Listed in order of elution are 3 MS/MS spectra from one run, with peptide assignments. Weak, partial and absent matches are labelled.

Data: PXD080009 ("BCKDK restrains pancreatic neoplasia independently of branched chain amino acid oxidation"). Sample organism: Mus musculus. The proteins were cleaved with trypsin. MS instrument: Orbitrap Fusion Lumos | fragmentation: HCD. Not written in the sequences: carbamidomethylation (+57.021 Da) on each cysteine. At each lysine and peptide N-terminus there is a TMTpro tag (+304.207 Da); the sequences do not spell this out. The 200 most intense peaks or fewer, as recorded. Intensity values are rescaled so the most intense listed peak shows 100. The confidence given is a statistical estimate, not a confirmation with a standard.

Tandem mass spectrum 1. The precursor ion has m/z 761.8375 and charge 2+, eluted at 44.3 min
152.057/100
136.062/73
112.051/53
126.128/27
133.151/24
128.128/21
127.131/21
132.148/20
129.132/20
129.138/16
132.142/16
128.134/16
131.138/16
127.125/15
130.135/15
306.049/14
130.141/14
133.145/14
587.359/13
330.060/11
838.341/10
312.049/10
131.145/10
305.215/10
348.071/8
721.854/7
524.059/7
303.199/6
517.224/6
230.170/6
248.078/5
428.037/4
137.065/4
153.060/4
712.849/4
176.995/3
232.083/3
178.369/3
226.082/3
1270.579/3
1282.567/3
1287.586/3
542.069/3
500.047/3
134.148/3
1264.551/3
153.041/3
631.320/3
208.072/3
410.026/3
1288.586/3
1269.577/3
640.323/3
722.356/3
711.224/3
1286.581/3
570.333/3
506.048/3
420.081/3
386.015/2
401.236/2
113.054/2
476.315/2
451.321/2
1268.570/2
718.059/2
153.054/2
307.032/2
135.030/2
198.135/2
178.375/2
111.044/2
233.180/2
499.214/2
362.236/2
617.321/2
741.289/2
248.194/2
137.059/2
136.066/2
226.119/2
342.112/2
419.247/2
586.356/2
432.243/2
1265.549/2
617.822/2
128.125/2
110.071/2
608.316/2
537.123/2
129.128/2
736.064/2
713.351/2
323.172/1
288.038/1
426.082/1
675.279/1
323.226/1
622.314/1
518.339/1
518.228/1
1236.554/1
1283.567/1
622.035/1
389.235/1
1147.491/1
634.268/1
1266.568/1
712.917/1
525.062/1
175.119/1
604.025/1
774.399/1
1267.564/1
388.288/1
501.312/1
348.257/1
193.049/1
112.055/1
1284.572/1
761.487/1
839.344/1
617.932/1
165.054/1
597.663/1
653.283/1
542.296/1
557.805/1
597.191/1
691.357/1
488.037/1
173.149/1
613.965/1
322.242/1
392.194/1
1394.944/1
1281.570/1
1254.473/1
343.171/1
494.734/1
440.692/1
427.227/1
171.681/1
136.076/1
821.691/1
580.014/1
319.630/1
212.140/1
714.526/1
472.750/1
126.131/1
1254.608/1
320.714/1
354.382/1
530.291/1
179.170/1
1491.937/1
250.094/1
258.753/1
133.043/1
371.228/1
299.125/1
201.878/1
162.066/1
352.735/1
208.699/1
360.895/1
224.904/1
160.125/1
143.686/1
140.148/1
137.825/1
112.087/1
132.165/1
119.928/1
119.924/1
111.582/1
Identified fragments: 342.112 -> y2; 741.289 -> y6; 838.341 -> y7; 362.236 -> b1; 518.339 -> b2; 501.312 -> b2-17; 587.359 -> b3-98; 542.296 -> b8-98(2+); 622.314 -> b9-98(2+); 712.849 -> precursor-98(2+); 112.087 -> Imm-R-17; 133.043 -> Imm-C(cam); 136.076 -> Imm-Y; 305.215 -> intact tag; 126.128 -> tag reporter; 126.131 -> tag reporter; 127.125 -> tag reporter; 127.131 -> tag reporter; 128.125 -> tag reporter; 128.128 -> tag reporter; 128.134 -> tag reporter; 129.128 -> tag reporter; 129.132 -> tag reporter; 129.138 -> tag reporter; 130.135 -> tag reporter; 130.141 -> tag reporter; 131.138 -> tag reporter; 131.145 -> tag reporter; 132.142 -> tag reporter; 132.148 -> tag reporter; 133.145 -> tag reporter; 133.151 -> tag reporter; 134.148 -> tag reporter; 713.351 -> precursor-98(2+) isotope; 839.344 -> y7 isotope
Putative peptide: GRS(ph)PPQSSCY (75%)

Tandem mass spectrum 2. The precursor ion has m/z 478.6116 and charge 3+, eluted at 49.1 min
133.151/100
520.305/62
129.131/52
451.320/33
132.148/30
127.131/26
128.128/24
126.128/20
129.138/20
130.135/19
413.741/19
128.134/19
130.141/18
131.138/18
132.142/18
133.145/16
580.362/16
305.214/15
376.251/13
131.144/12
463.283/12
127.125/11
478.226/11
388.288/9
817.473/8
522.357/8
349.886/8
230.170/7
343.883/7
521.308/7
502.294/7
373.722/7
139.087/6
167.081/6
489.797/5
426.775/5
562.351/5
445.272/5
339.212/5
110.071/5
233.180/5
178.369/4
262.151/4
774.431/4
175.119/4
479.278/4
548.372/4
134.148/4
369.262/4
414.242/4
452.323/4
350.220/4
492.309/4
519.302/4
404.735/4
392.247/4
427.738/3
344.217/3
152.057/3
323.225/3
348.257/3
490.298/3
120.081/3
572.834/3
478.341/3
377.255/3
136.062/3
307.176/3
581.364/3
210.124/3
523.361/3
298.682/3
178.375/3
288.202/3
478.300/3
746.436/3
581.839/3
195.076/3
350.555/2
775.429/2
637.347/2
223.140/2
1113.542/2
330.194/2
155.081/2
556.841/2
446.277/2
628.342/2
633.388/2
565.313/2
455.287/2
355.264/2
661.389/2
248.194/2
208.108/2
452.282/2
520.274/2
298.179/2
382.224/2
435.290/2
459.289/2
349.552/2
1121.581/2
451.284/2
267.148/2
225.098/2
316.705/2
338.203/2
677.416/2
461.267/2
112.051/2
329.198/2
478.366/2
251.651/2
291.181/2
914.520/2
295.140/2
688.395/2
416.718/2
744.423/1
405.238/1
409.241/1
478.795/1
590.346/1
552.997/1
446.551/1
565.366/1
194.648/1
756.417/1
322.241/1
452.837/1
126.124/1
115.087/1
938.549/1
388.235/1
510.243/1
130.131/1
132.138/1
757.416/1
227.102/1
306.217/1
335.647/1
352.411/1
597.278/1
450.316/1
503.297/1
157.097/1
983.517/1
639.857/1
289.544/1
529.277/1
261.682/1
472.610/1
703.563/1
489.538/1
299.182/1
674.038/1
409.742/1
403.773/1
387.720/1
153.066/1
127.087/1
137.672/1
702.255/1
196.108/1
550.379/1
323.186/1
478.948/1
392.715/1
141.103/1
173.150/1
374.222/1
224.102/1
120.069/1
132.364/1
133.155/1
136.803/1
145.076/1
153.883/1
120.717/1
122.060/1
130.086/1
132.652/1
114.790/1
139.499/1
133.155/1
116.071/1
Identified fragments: 451.320 -> y1; 580.362 -> y2; 677.416 -> y3; 339.212 -> y3(2+); 746.436 -> y4; 373.722 -> y4(2+); 817.473 -> y5; 409.241 -> y5(2+); 914.520 -> y6; 376.251 -> b1; 463.283 -> b2; 520.305 -> b3; 688.395 -> b5; 983.517 -> b8; 562.351 -> y2-18; 445.272 -> b2-18; 502.294 -> b3-18; 348.257 -> a1; 435.290 -> a2; 492.309 -> a3; 472.610 -> precursor-18(3+); 127.087 -> GP-28 internal; 139.087 -> S(-h2o)P-28 internal; 155.081 -> GP internal; 167.081 -> S(-h2o)P internal; 227.102 -> PE internal; 295.140 -> GPAS(-h2o) internal; 305.214 -> intact tag; 126.124 -> tag reporter; 126.128 -> tag reporter; 127.125 -> tag reporter; 127.131 -> tag reporter; 128.128 -> tag reporter; 128.134 -> tag reporter; 129.131 -> tag reporter; 129.138 -> tag reporter; 130.131 -> tag reporter; 130.135 -> tag reporter; 130.141 -> tag reporter; 131.138 -> tag reporter; 131.144 -> tag reporter; 132.138 -> tag reporter; 132.142 -> tag reporter; 132.148 -> tag reporter; 133.145 -> tag reporter; 133.151 -> tag reporter; 133.155 -> tag reporter; 133.155 -> tag reporter; 134.148 -> tag reporter; 306.217 -> intact tag isotope; 374.222 -> y4(2+) isotope; 377.255 -> b1 isotope; 409.742 -> y5(2+) isotope; 446.277 -> b2-18 isotope; 452.323 -> y1 isotope; 503.297 -> b3-18 isotope; 521.308 -> b3 isotope; 581.364 -> y2 isotope
Putative peptide: ASGPAS(-h2o)PEK (90%)
Theoretical neutral mass: 1432.8171 Da; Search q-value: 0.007

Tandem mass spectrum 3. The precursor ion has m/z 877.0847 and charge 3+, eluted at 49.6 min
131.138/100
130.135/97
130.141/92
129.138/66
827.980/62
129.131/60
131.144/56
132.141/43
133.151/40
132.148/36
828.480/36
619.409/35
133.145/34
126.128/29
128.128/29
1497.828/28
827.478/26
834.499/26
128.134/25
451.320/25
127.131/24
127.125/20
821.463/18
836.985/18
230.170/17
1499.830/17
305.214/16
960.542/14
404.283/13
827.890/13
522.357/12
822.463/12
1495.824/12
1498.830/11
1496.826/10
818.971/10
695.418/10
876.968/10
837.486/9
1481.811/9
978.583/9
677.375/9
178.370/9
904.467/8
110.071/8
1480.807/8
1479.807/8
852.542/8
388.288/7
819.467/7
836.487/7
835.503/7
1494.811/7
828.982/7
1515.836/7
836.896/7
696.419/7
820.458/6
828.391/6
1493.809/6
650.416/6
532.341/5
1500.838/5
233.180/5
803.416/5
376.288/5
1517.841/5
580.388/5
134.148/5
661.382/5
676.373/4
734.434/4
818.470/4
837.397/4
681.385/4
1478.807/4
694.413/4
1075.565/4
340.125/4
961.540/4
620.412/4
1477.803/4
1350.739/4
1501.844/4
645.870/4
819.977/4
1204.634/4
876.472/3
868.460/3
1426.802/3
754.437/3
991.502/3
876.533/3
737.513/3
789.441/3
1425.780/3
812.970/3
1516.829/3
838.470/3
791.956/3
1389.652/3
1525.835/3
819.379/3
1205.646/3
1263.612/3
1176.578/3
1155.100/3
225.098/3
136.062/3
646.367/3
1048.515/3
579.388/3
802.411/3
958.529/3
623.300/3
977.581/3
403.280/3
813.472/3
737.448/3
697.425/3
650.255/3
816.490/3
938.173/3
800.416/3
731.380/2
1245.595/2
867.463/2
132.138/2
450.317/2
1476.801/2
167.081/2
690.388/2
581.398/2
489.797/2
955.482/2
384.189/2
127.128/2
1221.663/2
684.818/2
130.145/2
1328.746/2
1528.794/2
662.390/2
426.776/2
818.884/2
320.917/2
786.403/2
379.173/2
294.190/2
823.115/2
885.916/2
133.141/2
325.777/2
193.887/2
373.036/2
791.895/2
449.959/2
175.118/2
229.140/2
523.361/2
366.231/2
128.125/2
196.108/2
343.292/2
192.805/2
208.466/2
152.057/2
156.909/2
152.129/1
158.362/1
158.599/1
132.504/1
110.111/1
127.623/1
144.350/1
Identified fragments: 451.320 -> y1; 522.357 -> y2; 619.409 -> y3; 734.434 -> y4; 821.463 -> y5; 958.529 -> y6; 404.283 -> b1; 532.341 -> b2; 661.382 -> b3; 789.441 -> b4; 904.467 -> b5; 991.502 -> b6; 1048.515 -> b7; 1176.578 -> b8; 1263.612 -> b9; 1245.595 -> b9-18; 1389.652 -> b11-98; 376.288 -> a1; 876.472 -> a5; 340.125 -> HSD internal; 110.071 -> Imm-H; 305.214 -> intact tag; 126.128 -> tag reporter; 127.125 -> tag reporter; 127.128 -> tag reporter; 127.131 -> tag reporter; 128.125 -> tag reporter; 128.128 -> tag reporter; 128.134 -> tag reporter; 129.131 -> tag reporter; 129.138 -> tag reporter; 130.135 -> tag reporter; 130.141 -> tag reporter; 130.145 -> tag reporter; 131.138 -> tag reporter; 131.144 -> tag reporter; 132.138 -> tag reporter; 132.141 -> tag reporter; 132.148 -> tag reporter; 133.141 -> tag reporter; 133.145 -> tag reporter; 133.151 -> tag reporter; 134.148 -> tag reporter; 523.361 -> y2 isotope; 620.412 -> y3 isotope; 662.390 -> b3 isotope; 822.463 -> y5 isotope
Putative peptide: VQEQDSGQSGS(ph)PSHSDPAK (60%) / VQEQDSGQSGSPS(ph)HSDPAK (30%) / VQEQDSGQS(ph)GSPSHSDPAK (10%)
Same sequence; the site is what is uncertain.